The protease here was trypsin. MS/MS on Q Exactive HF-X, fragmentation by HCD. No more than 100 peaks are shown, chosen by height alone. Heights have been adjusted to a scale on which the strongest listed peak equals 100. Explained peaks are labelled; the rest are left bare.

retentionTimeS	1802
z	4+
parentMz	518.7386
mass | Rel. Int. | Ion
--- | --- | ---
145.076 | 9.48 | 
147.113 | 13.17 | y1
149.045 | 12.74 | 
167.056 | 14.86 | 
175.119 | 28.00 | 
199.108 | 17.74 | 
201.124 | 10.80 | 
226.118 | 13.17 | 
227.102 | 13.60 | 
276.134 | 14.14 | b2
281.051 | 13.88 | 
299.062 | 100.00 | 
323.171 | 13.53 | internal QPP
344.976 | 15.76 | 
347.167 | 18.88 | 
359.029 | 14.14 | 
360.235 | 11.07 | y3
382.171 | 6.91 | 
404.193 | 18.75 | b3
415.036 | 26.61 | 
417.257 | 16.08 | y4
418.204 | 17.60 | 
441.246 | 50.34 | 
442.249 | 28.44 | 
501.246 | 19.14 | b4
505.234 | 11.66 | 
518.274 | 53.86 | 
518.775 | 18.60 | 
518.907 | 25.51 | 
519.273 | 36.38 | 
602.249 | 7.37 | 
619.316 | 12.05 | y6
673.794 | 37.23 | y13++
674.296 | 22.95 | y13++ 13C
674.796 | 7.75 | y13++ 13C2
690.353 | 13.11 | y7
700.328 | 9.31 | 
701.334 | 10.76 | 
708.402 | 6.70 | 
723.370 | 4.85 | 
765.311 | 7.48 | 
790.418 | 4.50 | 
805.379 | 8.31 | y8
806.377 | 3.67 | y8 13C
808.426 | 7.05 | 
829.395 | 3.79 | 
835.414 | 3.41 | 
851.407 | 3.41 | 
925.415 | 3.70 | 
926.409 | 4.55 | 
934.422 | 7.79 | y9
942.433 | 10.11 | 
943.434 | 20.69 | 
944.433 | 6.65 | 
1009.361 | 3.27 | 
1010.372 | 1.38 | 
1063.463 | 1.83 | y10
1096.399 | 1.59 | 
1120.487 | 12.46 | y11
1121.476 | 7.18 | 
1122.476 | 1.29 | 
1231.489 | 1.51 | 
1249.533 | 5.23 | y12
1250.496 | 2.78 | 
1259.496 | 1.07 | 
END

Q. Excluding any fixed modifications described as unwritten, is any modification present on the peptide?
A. None.

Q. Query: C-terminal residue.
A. Lysine, symbol K.

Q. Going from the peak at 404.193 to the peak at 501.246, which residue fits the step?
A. The observed gap, 97.053, agrees with the residue mass of proline (P), 97.053.

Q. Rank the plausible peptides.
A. FQQPPQPEGEEDASDGGRK, probability 99%

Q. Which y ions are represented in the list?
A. y1, y3, y4, y6, y7, y8, y9, y10, y11, y12 and y13.

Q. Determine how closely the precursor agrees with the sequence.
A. Theoretical m/z = 518.7383, thus error = +0.5 ppm.